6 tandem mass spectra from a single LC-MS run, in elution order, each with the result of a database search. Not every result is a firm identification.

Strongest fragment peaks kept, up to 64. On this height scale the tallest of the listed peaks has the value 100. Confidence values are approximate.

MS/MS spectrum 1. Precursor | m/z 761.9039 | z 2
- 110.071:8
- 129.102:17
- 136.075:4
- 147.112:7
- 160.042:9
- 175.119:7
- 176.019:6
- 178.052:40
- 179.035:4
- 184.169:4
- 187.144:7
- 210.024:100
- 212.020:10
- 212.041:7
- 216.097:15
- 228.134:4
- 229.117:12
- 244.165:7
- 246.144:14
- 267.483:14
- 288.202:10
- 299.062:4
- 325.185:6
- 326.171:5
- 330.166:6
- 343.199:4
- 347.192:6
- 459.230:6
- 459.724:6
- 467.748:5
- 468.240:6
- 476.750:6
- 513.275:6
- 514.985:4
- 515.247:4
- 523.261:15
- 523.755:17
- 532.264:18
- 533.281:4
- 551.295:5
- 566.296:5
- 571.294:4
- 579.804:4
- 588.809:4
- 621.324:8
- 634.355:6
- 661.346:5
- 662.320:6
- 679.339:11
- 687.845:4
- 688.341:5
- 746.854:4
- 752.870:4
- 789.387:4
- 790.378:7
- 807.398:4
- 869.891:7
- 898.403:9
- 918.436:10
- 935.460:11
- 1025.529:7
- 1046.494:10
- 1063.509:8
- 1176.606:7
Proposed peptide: QTIAHQQQQLTNL
How sure: secure, 99%
Modifications: none | Mass error: +2.2 ppm | Observed mass: 1521.793 Da
Matched peaks:
- 110.071:8 [immonium H]
- 129.102:17 [none]
- 136.075:4 [none]
- 147.112:7 [none]
- 160.042:9 [none]
- 175.119:7 [none]
- 176.019:6 [none]
- 178.052:40 [none]
- 179.035:4 [none]
- 184.169:4 [none]
- 187.144:7 [none]
- 210.024:100 [none]
- 212.020:10 [none]
- 212.041:7 [none]
- 216.097:15 [none]
- 228.134:4 [y2-H2O]
- 229.117:12 [y2-NH3]
- 244.165:7 [none]
- 246.144:14 [y2]
- 267.483:14 [none]
- 288.202:10 [none]
- 299.062:4 [none]
- 325.185:6 [b3-H2O]
- 326.171:5 [b3-NH3]
- 330.166:6 [y3-NH3]
- 343.199:4 [b3]
- 347.192:6 [y3]
- 459.230:6 [b8-H2O++]
- 459.724:6 [b8-NH3++]
- 467.748:5 [none]
- 468.240:6 [b8++]
- 476.750:6 [none]
- 513.275:6 [none]
- 514.985:4 [none]
- 515.247:4 [none]
- 523.261:15 [b9-H2O++]
- 523.755:17 [b9-NH3++]
- 532.264:18 [b9++]
- 533.281:4 [b5-H2O]
- 551.295:5 [b5]
- 566.296:5 [none]
- 571.294:4 [none]
- 579.804:4 [b10-H2O++]
- 588.809:4 [b10++]
- 621.324:8 [none]
- 634.355:6 [none]
- 661.346:5 [b6-H2O]
- 662.320:6 [b6-NH3]
- 679.339:11 [b6]
- 687.845:4 [b12-NH3++]
- 688.341:5 [b12-NH3++ 13C]
- 746.854:4 [none]
- 752.870:4 [none]
- 789.387:4 [b7-H2O]
- 790.378:7 [b7-NH3]
- 807.398:4 [b7]
- 869.891:7 [none]
- 898.403:9 [none]
- 918.436:10 [b8-NH3]
- 935.460:11 [b8]
- 1025.529:7 [none]
- 1046.494:10 [b9-NH3]
- 1063.509:8 [b9]
- 1176.606:7 [b10]

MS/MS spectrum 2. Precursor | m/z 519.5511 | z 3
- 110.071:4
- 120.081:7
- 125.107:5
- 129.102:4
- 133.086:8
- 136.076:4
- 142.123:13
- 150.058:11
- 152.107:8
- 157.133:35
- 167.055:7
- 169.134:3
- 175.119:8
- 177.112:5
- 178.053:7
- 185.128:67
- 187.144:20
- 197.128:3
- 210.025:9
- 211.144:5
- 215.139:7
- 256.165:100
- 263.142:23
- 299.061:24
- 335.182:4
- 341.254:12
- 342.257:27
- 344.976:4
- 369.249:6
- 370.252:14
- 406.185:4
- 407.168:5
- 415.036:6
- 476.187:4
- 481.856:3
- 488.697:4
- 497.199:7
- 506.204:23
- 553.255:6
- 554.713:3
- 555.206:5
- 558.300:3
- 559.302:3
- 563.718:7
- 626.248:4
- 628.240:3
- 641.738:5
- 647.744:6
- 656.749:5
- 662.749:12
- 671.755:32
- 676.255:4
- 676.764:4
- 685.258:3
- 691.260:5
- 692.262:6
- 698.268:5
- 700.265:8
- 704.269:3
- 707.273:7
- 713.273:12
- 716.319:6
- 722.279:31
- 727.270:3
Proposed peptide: LTSEDSAVYFC(+57.02)AR and a calcium ion in place of two protons (+37.947 Da), position not fixed by the fragments
How sure: probable, 90%
Observed mass: 1555.631 Da
Matched peaks:
- 110.071:4 [none]
- 120.081:7 [immonium F]
- 125.107:5 [none]
- 129.102:4 [none]
- 133.086:8 [none]
- 136.076:4 [immonium Y]
- 142.123:13 [none]
- 150.058:11 [none]
- 152.107:8 [none]
- 157.133:35 [none]
- 167.055:7 [none]
- 169.134:3 [none]
- 175.119:8 [y1]
- 177.112:5 [none]
- 178.053:7 [none]
- 185.128:67 [none]
- 187.144:20 [a2]
- 197.128:3 [b2-H2O]
- 210.025:9 [none]
- 211.144:5 [none]
- 215.139:7 [b2]
- 256.165:100 [none]
- 263.142:23 [none]
- 299.061:24 [none]
- 335.182:4 [none]
- 341.254:12 [none]
- 342.257:27 [none]
- 344.976:4 [none]
- 369.249:6 [none]
- 370.252:14 [none]
- 406.185:4 [y3]
- 407.168:5 [none]
- 415.036:6 [none]
- 476.187:4 [none]
- 481.856:3 [y12+++]
- 488.697:4 [none]
- 497.199:7 [none]
- 506.204:23 [none]
- 553.255:6 [y4]
- 554.713:3 [y9-H2O++]
- 555.206:5 [y9-NH3++]
- 558.300:3 [none]
- 559.302:3 [none]
- 563.718:7 [y9++]
- 626.248:4 [none]
- 628.240:3 [y10++]
- 641.738:5 [none]
- 647.744:6 [none]
- 656.749:5 [none]
- 662.749:12 [y11-H2O++]
- 671.755:32 [y11++]
- 676.255:4 [none]
- 676.764:4 [none]
- 685.258:3 [none]
- 691.260:5 [none]
- 692.262:6 [none]
- 698.268:5 [none]
- 700.265:8 [none]
- 704.269:3 [none]
- 707.273:7 [none]
- 713.273:12 [y12-H2O++]
- 716.319:6 [y5]
- 722.279:31 [y12++]
- 727.270:3 [none]

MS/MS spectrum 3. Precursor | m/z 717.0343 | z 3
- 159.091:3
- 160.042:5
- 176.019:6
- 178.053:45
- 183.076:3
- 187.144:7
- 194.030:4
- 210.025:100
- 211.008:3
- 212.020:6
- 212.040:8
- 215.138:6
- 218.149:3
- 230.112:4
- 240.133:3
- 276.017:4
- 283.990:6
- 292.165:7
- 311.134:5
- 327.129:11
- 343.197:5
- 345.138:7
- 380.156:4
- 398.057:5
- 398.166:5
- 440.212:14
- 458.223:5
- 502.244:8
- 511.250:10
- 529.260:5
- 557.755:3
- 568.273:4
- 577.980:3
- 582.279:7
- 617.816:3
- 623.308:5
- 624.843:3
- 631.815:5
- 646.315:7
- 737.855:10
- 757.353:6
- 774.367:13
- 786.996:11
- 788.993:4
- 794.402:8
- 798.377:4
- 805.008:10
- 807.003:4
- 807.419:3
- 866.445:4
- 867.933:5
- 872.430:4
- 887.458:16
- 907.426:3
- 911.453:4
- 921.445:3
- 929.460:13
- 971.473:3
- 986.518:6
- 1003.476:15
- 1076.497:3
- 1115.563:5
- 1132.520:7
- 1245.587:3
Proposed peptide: YKN(+0.98)EKELQEVIQQQNEK
How sure: favoured, 70%
Not ruled out: YKNEKELQ(+0.98)EVIQQQNEK [outside chance, 15%]
Observed mass: 2148.081 Da
Matched peaks (top candidate):
- 159.091:3 [none]
- 160.042:5 [none]
- 176.019:6 [none]
- 178.053:45 [none]
- 183.076:3 [none]
- 187.144:7 [none]
- 194.030:4 [none]
- 210.025:100 [none]
- 211.008:3 [none]
- 212.020:6 [none]
- 212.040:8 [none]
- 215.138:6 [none]
- 218.149:3 [none]
- 230.112:4 [none]
- 240.133:3 [none]
- 276.017:4 [none]
- 283.990:6 [none]
- 292.165:7 [b2]
- 311.134:5 [none]
- 327.129:11 [none]
- 343.197:5 [none]
- 345.138:7 [none]
- 380.156:4 [none]
- 398.057:5 [none]
- 398.166:5 [none]
- 440.212:14 [none]
- 458.223:5 [none]
- 502.244:8 [none]
- 511.250:10 [none]
- 529.260:5 [none]
- 557.755:3 [none]
- 568.273:4 [none]
- 577.980:3 [none]
- 582.279:7 [b9++]
- 617.816:3 [none]
- 623.308:5 [b10-NH3++]
- 624.843:3 [none]
- 631.815:5 [b10++]
- 646.315:7 [y5]
- 737.855:10 [none]
- 757.353:6 [y6-NH3]
- 774.367:13 [y6]
- 786.996:11 [none]
- 788.993:4 [none]
- 794.402:8 [none]
- 798.377:4 [none]
- 805.008:10 [none]
- 807.003:4 [none]
- 807.419:3 [y13++]
- 866.445:4 [none]
- 867.933:5 [none]
- 872.430:4 [none]
- 887.458:16 [y7]
- 907.426:3 [none]
- 911.453:4 [none]
- 921.445:3 [none]
- 929.460:13 [y15++]
- 971.473:3 [none]
- 986.518:6 [y8]
- 1003.476:15 [none]
- 1076.497:3 [none]
- 1115.563:5 [y9]
- 1132.520:7 [none]
- 1245.587:3 [b10-NH3]

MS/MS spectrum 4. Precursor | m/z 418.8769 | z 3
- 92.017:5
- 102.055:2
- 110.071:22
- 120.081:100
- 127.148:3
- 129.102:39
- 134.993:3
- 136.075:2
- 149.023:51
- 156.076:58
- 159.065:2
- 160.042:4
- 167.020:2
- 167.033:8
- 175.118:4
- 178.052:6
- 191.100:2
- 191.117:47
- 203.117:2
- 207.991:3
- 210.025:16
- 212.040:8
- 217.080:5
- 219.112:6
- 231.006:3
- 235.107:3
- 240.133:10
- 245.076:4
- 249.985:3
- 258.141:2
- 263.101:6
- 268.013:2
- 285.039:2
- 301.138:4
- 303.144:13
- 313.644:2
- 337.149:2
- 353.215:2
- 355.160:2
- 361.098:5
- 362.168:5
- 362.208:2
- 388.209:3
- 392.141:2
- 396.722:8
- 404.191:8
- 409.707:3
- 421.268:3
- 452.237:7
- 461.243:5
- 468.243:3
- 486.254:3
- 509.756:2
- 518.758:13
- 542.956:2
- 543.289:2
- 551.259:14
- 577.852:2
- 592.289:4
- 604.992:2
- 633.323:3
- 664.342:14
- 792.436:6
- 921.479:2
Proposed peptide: AFDEKLFTFH
How sure: secure, 99%
Modifications: none | Mass error: +0.6 ppm | Observed mass: 1253.609 Da
Matched peaks:
- 92.017:5 [none]
- 102.055:2 [immonium E]
- 110.071:22 [immonium H]
- 120.081:100 [immonium F]
- 127.148:3 [none]
- 129.102:39 [none]
- 134.993:3 [none]
- 136.075:2 [none]
- 149.023:51 [none]
- 156.076:58 [y1]
- 159.065:2 [none]
- 160.042:4 [none]
- 167.020:2 [none]
- 167.033:8 [none]
- 175.118:4 [none]
- 178.052:6 [none]
- 191.100:2 [none]
- 191.117:47 [a2]
- 203.117:2 [none]
- 207.991:3 [none]
- 210.025:16 [none]
- 212.040:8 [none]
- 217.080:5 [internal DE-CO]
- 219.112:6 [b2]
- 231.006:3 [none]
- 235.107:3 [internal FD-CO]
- 240.133:10 [none]
- 245.076:4 [internal DE]
- 249.985:3 [none]
- 258.141:2 [none]
- 263.101:6 [internal FD]
- 268.013:2 [none]
- 285.039:2 [none]
- 301.138:4 [none]
- 303.144:13 [y2]
- 313.644:2 [none]
- 337.149:2 [none]
- 353.215:2 [none]
- 355.160:2 [none]
- 361.098:5 [none]
- 362.168:5 [none]
- 362.208:2 [internal LFT]
- 388.209:3 [y6-NH3++]
- 392.141:2 [internal FDE]
- 396.722:8 [y6++]
- 404.191:8 [y3]
- 409.707:3 [none]
- 421.268:3 [none]
- 452.237:7 [y7-H2O++]
- 461.243:5 [y7++]
- 468.243:3 [none]
- 486.254:3 [internal DEKL]
- 509.756:2 [y8-H2O++]
- 518.758:13 [y8++]
- 542.956:2 [none]
- 543.289:2 [none]
- 551.259:14 [y4]
- 577.852:2 [none]
- 592.289:4 [y9++]
- 604.992:2 [none]
- 633.323:3 [none]
- 664.342:14 [y5]
- 792.436:6 [y6]
- 921.479:2 [y7]

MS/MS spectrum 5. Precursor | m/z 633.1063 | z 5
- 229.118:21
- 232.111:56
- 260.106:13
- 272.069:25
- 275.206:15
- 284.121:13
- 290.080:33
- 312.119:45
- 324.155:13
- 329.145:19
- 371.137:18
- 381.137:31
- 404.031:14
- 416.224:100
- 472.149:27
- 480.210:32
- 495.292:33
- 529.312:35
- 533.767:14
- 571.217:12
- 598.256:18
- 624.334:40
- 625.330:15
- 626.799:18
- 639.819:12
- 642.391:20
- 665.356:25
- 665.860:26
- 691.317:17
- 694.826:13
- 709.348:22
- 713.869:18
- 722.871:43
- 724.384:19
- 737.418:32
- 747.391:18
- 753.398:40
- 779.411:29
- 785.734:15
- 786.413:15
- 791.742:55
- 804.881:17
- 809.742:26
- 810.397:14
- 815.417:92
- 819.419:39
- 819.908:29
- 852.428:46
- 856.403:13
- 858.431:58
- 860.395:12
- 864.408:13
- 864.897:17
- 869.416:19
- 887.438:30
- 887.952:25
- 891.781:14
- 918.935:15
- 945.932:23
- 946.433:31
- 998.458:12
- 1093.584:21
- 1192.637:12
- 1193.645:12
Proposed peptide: EAEC(+57.02)VEADSGRLASELN(+0.98)HVQEVLEGYKK
How sure: probable, 95%
Modifications: carbamidomethylation on C4 and deamidation on N17 | Mass error: -1.0 ppm | Observed mass: 3160.495 Da
Matched peaks:
- 229.118:21 [none]
- 232.111:56 [none]
- 260.106:13 [none]
- 272.069:25 [none]
- 275.206:15 [y2]
- 284.121:13 [none]
- 290.080:33 [none]
- 312.119:45 [b3-H2O]
- 324.155:13 [none]
- 329.145:19 [none]
- 371.137:18 [none]
- 381.137:31 [none]
- 404.031:14 [none]
- 416.224:100 [none]
- 472.149:27 [b4-H2O]
- 480.210:32 [none]
- 495.292:33 [y4]
- 529.312:35 [none]
- 533.767:14 [none]
- 571.217:12 [b5-H2O]
- 598.256:18 [none]
- 624.334:40 [y5]
- 625.330:15 [none]
- 626.799:18 [none]
- 639.819:12 [none]
- 642.391:20 [none]
- 665.356:25 [y11++]
- 665.860:26 [y11++ 13C]
- 691.317:17 [none]
- 694.826:13 [none]
- 709.348:22 [none]
- 713.869:18 [y12-H2O++]
- 722.871:43 [y12++]
- 724.384:19 [y19+++]
- 737.418:32 [y6]
- 747.391:18 [none]
- 753.398:40 [y20+++]
- 779.411:29 [y13++]
- 785.734:15 [none]
- 786.413:15 [none]
- 791.742:55 [y21+++]
- 804.881:17 [none]
- 809.742:26 [none]
- 810.397:14 [none]
- 815.417:92 [y22+++]
- 819.419:39 [none]
- 819.908:29 [none]
- 852.428:46 [none]
- 856.403:13 [none]
- 858.431:58 [y23+++]
- 860.395:12 [none]
- 864.408:13 [none]
- 864.897:17 [none]
- 869.416:19 [none]
- 887.438:30 [none]
- 887.952:25 [none]
- 891.781:14 [none]
- 918.935:15 [none]
- 945.932:23 [none]
- 946.433:31 [none]
- 998.458:12 [none]
- 1093.584:21 [y9]
- 1192.637:12 [none]
- 1193.645:12 [none]

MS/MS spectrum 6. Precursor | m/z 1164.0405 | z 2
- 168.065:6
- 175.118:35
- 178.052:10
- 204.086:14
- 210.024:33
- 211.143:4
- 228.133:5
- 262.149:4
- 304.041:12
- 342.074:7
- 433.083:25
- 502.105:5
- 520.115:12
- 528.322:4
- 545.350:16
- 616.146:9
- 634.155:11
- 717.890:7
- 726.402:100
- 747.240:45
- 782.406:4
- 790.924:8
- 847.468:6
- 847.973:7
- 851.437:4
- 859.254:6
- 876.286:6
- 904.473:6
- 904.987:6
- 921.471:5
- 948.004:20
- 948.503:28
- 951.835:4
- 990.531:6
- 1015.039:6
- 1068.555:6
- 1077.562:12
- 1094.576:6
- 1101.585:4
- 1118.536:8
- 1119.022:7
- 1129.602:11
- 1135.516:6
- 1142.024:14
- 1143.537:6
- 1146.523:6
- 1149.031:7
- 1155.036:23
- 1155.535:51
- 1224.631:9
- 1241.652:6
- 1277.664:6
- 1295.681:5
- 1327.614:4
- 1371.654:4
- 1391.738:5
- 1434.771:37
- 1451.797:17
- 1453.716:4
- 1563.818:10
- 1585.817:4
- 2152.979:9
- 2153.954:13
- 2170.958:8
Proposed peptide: C(+39.99)C(+57.02)ESNLEPLFSGYIETLRR
How sure: probable, 90%
Modifications: cyclised carbamidomethylation on C1 and carbamidomethylation on C2 | Mass error: -2.5 ppm | Observed mass: 2326.066 Da
Matched peaks:
- 168.065:6 [none]
- 175.118:35 [y1]
- 178.052:10 [none]
- 204.086:14 [none]
- 210.024:33 [none]
- 211.143:4 [internal PL]
- 228.133:5 [internal NL]
- 262.149:4 [none]
- 304.041:12 [b2]
- 342.074:7 [none]
- 433.083:25 [b3]
- 502.105:5 [b4-H2O]
- 520.115:12 [b4]
- 528.322:4 [y4-NH3]
- 545.350:16 [y4]
- 616.146:9 [b5-H2O]
- 634.155:11 [b5]
- 717.890:7 [y12-NH3++]
- 726.402:100 [y12++]
- 747.240:45 [b6]
- 782.406:4 [y13-NH3++]
- 790.924:8 [y13++]
- 847.468:6 [y14++]
- 847.973:7 [y14++ 13C]
- 851.437:4 [none]
- 859.254:6 [b7-NH3]
- 876.286:6 [b7]
- 904.473:6 [none]
- 904.987:6 [none]
- 921.471:5 [none]
- 948.004:20 [y16++]
- 948.503:28 [y16++ 13C]
- 951.835:4 [none]
- 990.531:6 [y8-NH3]
- 1015.039:6 [none]
- 1068.555:6 [none]
- 1077.562:12 [y9-NH3]
- 1094.576:6 [none]
- 1101.585:4 [none]
- 1118.536:8 [none]
- 1119.022:7 [none]
- 1129.602:11 [none]
- 1135.516:6 [none]
- 1142.024:14 [none]
- 1143.537:6 [none]
- 1146.523:6 [none]
- 1149.031:7 [none]
- 1155.036:23 [prec-H2O++]
- 1155.535:51 [prec-NH3++]
- 1224.631:9 [y10-NH3]
- 1241.652:6 [y10]
- 1277.664:6 [none]
- 1295.681:5 [none]
- 1327.614:4 [none]
- 1371.654:4 [none]
- 1391.738:5 [none]
- 1434.771:37 [y12-NH3]
- 1451.797:17 [y12]
- 1453.716:4 [none]
- 1563.818:10 [y13-NH3]
- 1585.817:4 [none]
- 2152.979:9 [b18]
- 2153.954:13 [none]
- 2170.958:8 [none]

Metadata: Species in the dataset: Homo sapiens and Mus musculus. Proteolytic enzyme: trypsin. Spectra from Q Exactive.